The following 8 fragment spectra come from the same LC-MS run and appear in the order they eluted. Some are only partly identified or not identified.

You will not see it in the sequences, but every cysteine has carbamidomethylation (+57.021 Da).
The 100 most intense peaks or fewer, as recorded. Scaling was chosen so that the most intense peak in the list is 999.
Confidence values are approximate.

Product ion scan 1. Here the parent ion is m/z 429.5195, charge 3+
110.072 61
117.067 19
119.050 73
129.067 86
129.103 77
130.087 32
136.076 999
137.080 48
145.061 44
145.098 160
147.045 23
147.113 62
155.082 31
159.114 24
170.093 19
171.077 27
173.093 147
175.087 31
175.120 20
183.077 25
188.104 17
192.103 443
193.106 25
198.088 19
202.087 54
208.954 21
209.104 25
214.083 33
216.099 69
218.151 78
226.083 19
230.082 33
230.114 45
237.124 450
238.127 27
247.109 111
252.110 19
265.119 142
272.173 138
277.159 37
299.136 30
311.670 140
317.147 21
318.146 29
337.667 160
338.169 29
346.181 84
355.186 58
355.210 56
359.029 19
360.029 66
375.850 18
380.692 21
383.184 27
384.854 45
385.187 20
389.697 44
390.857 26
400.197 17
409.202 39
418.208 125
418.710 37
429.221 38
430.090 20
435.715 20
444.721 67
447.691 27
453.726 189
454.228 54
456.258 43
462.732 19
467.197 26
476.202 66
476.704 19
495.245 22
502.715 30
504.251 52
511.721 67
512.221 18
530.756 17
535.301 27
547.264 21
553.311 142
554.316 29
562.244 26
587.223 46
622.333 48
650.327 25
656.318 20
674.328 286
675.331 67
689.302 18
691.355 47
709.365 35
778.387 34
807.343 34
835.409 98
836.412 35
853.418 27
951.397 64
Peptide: YTAGSSS(ph)PTHAK
Estimated probability: 0.99
Mass error: +2.1 ppm | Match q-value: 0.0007 | Taxon: Homo sapiens | Observed mass: 1285.537 Da
Interpreted peaks: 110.072 is imm(H), 117.067 is int. GS-CO, 129.067 is int. AG, 129.103 is y1-H2O, 130.087 is y1-NH3, 136.076 is imm(Y), 137.080 is imm(Y) isotope, 145.061 is int. GS, 145.098 is int. TA-CO, 147.113 is y1, 155.082 is int. TA-H2O, 173.093 is int. TA, 198.088 is int. AGS-H2O, 209.104 is int. HA, 216.099 is int. AGS, 218.151 is y2, 230.114 is int. TAG, 237.124 is a2, 238.127 is a2 isotope, 247.109 is b2-H2O, 265.119 is b2, 277.159 is y5++, 311.670 is y6-H3PO4++, 317.147 is int. TAGS, 318.146 is b3-H2O, 355.186 is y7-H3PO4++, 355.210 is y3, 447.691 is y8++, 456.258 is y4, 462.732 is y10-H3PO4++, 467.197 is y9-H2O++, 476.202 is y9++, 476.704 is y9++ isotope, 502.715 is y10-H2O++, 511.721 is y10++, 512.221 is y10++ isotope, 535.301 is y5-H2O, 553.311 is y5, 554.316 is y5 isotope, 562.244 is y11++, 622.333 is y6-H3PO4, 709.365 is y7-H3PO4, 807.343 is y7, 853.418 is y9-H3PO4, 951.397 is y9

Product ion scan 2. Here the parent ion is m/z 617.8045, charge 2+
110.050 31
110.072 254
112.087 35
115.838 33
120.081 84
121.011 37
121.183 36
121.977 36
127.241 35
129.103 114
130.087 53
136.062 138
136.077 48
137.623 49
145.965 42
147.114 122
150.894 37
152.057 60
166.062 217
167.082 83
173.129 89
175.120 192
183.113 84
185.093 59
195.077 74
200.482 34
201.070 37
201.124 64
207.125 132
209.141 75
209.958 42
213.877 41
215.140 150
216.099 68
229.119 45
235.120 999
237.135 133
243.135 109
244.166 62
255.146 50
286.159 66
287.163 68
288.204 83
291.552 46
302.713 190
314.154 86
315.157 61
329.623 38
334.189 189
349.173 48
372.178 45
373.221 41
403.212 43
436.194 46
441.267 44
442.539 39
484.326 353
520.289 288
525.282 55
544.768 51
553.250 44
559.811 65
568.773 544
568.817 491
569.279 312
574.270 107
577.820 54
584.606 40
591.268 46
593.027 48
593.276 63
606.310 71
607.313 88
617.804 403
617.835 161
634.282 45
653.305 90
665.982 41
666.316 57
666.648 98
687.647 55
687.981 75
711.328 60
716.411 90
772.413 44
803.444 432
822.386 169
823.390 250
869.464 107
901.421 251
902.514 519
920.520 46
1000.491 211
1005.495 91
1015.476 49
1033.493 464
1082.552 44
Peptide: PHVSYS(ph)PVIR
Estimated probability: 0.90
Alternatives: PHVS(ph)YSPVIR (prob. 0.05)
Mass error: +3.0 ppm | Taxon: Homo sapiens | Observed mass: 1233.594 Da
Interpreted peaks (top candidate): 110.072 is imm(H), 112.087 is imm(R-NH3), 136.077 is imm(Y), 175.120 is y1, 207.125 is a2, 209.141 is int. HV-CO, 235.120 is b2, 237.135 is int. HV, 288.204 is y2, 334.189 is b3, 403.212 is b4-H2O, 484.326 is y4, 520.289 is y9-H3PO4++, 568.817 is precursor-H3PO4++, 617.804 is precursor++, 653.305 is b6-H3PO4, 716.411 is y6-H3PO4, 803.444 is y7-H3PO4, 901.421 is y7, 902.514 is y8-H3PO4, 1000.491 is y8

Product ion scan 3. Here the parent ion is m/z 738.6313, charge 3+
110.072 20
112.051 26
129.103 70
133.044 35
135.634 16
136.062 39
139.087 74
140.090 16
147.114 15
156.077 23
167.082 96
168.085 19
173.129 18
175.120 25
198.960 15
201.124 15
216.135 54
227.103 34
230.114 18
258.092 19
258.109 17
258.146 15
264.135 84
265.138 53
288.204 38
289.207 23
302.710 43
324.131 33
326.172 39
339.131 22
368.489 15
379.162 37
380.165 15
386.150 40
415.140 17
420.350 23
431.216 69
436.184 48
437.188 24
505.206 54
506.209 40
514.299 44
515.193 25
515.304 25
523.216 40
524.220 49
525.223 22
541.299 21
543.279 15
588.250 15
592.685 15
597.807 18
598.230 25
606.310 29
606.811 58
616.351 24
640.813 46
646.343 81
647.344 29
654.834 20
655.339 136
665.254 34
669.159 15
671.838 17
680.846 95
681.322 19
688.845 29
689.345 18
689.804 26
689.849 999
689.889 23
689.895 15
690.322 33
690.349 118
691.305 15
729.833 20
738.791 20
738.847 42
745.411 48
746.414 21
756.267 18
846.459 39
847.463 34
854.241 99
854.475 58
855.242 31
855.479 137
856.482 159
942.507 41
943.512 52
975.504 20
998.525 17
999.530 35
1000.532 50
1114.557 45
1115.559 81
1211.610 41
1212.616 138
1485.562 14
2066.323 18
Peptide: ANCS(ph)PEDPCQETVSKPEVS
Estimated probability: 0.90
Mass error: +3.0 ppm | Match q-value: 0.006 | Taxon: Homo sapiens | Observed mass: 2212.872 Da
Interpreted peaks: 133.044 is imm(C(cam)), 415.140 is b4-H3PO4, 431.216 is y4, 541.299 is y5-H2O, 543.279 is y10-H2O++, 646.343 is y6, 647.344 is y6 isotope, 729.833 is y13-NH3++, 745.411 is y7, 746.414 is y7 isotope, 756.267 is b7-H3PO4, 846.459 is y8, 847.463 is y8 isotope, 854.241 is b7, 855.242 is b7 isotope, 975.504 is y9

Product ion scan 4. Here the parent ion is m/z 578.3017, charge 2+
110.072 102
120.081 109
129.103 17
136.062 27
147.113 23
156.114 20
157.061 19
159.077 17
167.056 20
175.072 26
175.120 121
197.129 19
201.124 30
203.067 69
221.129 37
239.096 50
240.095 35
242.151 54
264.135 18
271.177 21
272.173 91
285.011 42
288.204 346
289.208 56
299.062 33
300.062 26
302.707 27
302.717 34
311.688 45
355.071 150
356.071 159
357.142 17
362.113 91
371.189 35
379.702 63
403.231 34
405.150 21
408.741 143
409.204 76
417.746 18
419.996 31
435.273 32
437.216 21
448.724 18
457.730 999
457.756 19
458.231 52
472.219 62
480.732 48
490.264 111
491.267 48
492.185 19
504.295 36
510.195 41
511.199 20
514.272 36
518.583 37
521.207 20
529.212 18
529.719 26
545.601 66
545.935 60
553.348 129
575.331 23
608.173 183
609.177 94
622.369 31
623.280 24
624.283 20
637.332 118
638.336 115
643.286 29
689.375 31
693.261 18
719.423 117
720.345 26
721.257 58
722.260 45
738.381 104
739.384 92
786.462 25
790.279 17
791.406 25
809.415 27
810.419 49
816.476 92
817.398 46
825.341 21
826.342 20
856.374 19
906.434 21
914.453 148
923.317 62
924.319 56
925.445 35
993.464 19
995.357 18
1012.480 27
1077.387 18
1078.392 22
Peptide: GALPPS(ph)PALPR
Estimated probability: 0.99
Mass error: +3.4 ppm | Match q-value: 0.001 | Taxon: Homo sapiens | Observed mass: 1154.589 Da
Interpreted peaks: 175.120 is y1, 242.151 is b3, 272.173 is y2, 311.688 is y6-H3PO4++, 362.113 is int. PPS(ph), 408.741 is y8-H3PO4++, 409.204 is y7++, 448.724 is y8-H2O++, 457.730 is y8++, 458.231 is y8++ isotope, 514.272 is y9++, 553.348 is y5, 622.369 is y6-H3PO4, 643.286 is int. PPS(ph)PAL, 719.423 is y7-H3PO4, 720.345 is y6, 816.476 is y8-H3PO4, 817.398 is y7, 914.453 is y8

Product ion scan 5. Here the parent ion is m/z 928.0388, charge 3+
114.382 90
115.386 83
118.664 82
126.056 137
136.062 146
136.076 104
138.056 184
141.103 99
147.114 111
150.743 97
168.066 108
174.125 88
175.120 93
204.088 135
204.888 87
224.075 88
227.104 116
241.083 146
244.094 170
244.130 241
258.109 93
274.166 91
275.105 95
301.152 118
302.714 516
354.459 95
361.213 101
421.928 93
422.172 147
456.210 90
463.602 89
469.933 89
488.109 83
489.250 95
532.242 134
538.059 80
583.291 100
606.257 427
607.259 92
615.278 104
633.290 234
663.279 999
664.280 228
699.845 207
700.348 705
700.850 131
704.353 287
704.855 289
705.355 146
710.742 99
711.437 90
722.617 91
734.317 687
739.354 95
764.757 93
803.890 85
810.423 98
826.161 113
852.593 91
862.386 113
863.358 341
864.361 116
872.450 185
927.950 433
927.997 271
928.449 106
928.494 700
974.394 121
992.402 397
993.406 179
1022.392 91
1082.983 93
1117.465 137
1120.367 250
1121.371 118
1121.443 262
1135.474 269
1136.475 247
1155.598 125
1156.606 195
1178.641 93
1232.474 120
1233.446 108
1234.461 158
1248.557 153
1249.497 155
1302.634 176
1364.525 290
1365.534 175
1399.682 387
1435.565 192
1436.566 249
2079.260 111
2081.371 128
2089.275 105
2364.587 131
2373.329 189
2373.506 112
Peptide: S(ph)FDSLTGCGDIIADQEEEAGPSCDK at M+1
Estimated probability: 0.60
Alternatives: SFDS(ph)LTGCGDIIADQEEEAGPSCDK at M+1 (prob. 0.35); SFDSLT(ph)GCGDIIADQEEEAGPSCDK at M+1 (prob. 0.05)
Taxon: Homo sapiens | Observed mass: 2781.095 Da (M+1 peak)
Interpreted peaks (top candidate): 147.114 is y1, 244.130 is y2-H2O, 258.109 is int. EAG, 422.172 is y3, 532.242 is b5-H3PO4, 606.257 is y5, 607.259 is y5 isotope, 633.290 is b6-H3PO4, 663.279 is y6, 664.280 is y6 isotope, 734.317 is y7, 863.358 is y8, 864.361 is y8 isotope, 974.394 is y9-H2O, 992.402 is y9, 993.406 is y9 isotope, 1022.392 is b10-H3PO4, 1120.367 is b10, 1121.371 is b10 isotope, 1121.443 is y10, 1135.474 is b11-H3PO4, 1136.475 is b11-H3PO4 isotope, 1232.474 is y11-NH3, 1233.446 is b11, 1248.557 is b12-H3PO4, 1249.497 is y11, 1364.525 is y12, 1365.534 is y12 isotope, 1435.565 is y13, 1436.566 is y13 isotope

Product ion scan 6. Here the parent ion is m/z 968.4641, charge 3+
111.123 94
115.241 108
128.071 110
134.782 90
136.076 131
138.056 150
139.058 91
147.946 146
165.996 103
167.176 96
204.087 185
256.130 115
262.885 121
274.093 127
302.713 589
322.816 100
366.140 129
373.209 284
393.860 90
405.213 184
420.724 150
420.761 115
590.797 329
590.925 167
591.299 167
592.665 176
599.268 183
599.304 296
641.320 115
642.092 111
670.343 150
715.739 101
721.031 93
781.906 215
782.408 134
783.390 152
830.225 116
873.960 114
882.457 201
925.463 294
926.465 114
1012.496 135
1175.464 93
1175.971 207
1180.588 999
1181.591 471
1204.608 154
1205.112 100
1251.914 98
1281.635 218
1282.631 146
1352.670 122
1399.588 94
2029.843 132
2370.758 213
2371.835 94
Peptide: EDS(ph)TLALAVGSESPLATPASPSAAPEPEK at M+1
Estimated probability: 0.45
Alternatives: EDST(ph)LALAVGSESPLATPASPSAAPEPEK at M+1 (prob. 0.30); EDSTLALAVGSES(ph)PLATPASPSAAPEPEK at M+1 (prob. 0.10)
Taxon: Homo sapiens | Observed mass: 2902.370 Da (M+1 peak)
Interpreted peaks (top candidate): 256.130 is int. PAS, 373.209 is y3, 590.797 is y12++, 591.299 is y12++ isotope, 599.268 is b6-H3PO4, 599.304 is y5, 641.320 is y13++, 670.343 is y6, 781.906 is y16++, 782.408 is y16++ isotope, 783.390 is b8-H3PO4, 882.457 is b9-H3PO4, 925.463 is y9, 926.465 is y9 isotope, 1012.496 is y10, 1180.588 is y12, 1181.591 is y12 isotope, 1281.635 is y13, 1282.631 is y13 isotope, 1352.670 is y14

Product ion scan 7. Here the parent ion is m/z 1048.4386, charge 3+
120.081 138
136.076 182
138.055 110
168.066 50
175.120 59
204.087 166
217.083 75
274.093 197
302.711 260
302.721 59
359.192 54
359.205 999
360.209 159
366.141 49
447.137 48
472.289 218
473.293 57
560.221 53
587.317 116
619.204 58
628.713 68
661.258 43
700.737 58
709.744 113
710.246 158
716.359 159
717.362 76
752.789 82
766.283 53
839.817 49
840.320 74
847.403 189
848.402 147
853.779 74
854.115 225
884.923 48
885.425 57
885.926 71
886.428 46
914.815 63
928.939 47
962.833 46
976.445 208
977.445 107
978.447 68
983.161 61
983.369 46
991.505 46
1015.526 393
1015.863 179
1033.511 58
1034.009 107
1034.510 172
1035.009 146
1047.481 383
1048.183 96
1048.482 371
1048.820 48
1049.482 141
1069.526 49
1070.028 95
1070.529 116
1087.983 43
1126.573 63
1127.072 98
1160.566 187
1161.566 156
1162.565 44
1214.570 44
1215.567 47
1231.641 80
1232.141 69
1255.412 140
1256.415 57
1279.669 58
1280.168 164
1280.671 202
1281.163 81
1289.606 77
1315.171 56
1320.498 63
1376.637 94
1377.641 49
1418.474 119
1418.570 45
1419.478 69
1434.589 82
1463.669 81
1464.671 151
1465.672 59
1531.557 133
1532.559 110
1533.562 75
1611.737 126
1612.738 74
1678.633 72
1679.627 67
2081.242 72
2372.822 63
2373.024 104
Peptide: TDSTHS(ph)SNESEYIFSSEIAEMEDIPSR at M+2
Estimated probability: 0.30
Alternatives: TDS(ph)THSSNESEYIFSSEIAEMEDIPSR at M+2 (prob. 0.25); TDSTHSS(ph)NESEYIFSSEIAEMEDIPSR at M+2 (prob. 0.20); TDST(ph)HSSNESEYIFSSEIAEMEDIPSR at M+2 (prob. 0.15)
Taxon: Homo sapiens | Observed mass: 3142.294 Da (M+2 peak)
Interpreted peaks (top candidate): 120.081 is imm(F), 136.076 is imm(Y), 175.120 is y1, 217.083 is b2, 359.205 is y3, 360.209 is y3 isotope, 447.137 is b8-NH3++, 472.289 is y4, 473.293 is y4 isotope, 587.317 is y5, 619.204 is b11-H2O++, 700.737 is b12-H2O++, 709.744 is b12++, 710.246 is b12++ isotope, 716.359 is y6, 717.362 is y6 isotope, 766.283 is b13++, 839.817 is b14++, 840.320 is b14++ isotope, 847.403 is y7, 848.402 is y7 isotope, 976.445 is y8, 977.445 is y8 isotope, 978.447 is y8 2nd isotope, 1160.566 is y10, 1161.566 is y10 isotope, 1162.565 is y10 2nd isotope, 1255.412 is b11, 1256.415 is b11 isotope, 1289.606 is y11, 1320.498 is b12-H3PO4, 1376.637 is y12, 1377.641 is y12 isotope, 1418.474 is b12, 1419.478 is b12 isotope, 1463.669 is y13, 1464.671 is y13 isotope, 1465.672 is y13 2nd isotope, 1531.557 is b13, 1532.559 is b13 isotope, 1533.562 is b13 2nd isotope, 1678.633 is b14, 1679.627 is b14 isotope

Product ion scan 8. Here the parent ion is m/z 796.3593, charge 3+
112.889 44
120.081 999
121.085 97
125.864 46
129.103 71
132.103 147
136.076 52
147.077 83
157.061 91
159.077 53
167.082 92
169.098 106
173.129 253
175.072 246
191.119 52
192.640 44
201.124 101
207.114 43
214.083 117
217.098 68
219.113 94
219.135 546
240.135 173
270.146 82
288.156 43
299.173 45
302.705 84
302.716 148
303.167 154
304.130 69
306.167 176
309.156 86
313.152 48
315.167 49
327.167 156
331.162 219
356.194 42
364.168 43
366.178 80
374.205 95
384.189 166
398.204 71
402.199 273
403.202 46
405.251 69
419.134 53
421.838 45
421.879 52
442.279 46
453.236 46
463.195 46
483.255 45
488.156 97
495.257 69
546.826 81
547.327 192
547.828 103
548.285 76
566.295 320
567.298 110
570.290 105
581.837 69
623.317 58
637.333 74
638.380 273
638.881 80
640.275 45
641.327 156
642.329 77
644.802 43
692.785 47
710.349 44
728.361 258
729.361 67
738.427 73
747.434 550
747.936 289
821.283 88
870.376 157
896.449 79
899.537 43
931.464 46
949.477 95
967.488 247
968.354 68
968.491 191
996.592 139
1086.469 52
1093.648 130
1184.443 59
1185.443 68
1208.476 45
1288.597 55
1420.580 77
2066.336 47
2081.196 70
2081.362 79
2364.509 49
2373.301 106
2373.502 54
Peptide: SSGVAPAASPAAPS(ph)PGSSGGGGFFSSL
Estimated probability: 0.55
Alternatives: SSGVAPAASPAAPSPGSS(ph)GGGGFFSSL (prob. 0.20); SSGVAPAASPAAPSPGS(ph)SGGGGFFSSL (prob. 0.15)
Taxon: Homo sapiens | Observed mass: 2386.056 Da
Interpreted peaks (top candidate): 120.081 is imm(F), 121.085 is imm(F) isotope, 132.103 is y1, 147.077 is a2, 157.061 is b2-H2O, 159.077 is int. AS, 169.098 is int. AP, 175.072 is b2, 201.124 is y2-H2O, 214.083 is b3-H2O, 219.135 is y2, 240.135 is int. APA, 288.156 is y3-H2O, 303.167 is a4, 306.167 is y3, 313.152 is b4-H2O, 315.167 is int. SGVA, 327.167 is int. PAAS, 331.162 is b4, 374.205 is a5, 384.189 is b5-H2O, 402.199 is b5, 403.202 is b5 isotope, 419.134 is int. PS(ph)PG, 453.236 is y4, 495.257 is int. PAASPA, 570.290 is b7, 623.317 is b8-H2O, 641.327 is b8, 642.329 is b8 isotope, 710.349 is b9-H2O, 728.361 is b9, 729.361 is b9 isotope, 896.449 is b11, 949.477 is b12-H2O, 967.488 is b12, 968.491 is b12 isotope, 1420.580 is y15

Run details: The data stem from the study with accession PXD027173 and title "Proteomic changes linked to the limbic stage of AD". The analysed material came from Homo sapiens. Sample conditions: material: brain tissue, perirhinal cortex; clinical group: Alzheimer's disease (Braak stage III-IV); extract: Fe(III)-IMAC phosphopeptide enrichment. The sample was digested using trypsin. Fragmentation by HCD; spectra measured on Q Exactive HF.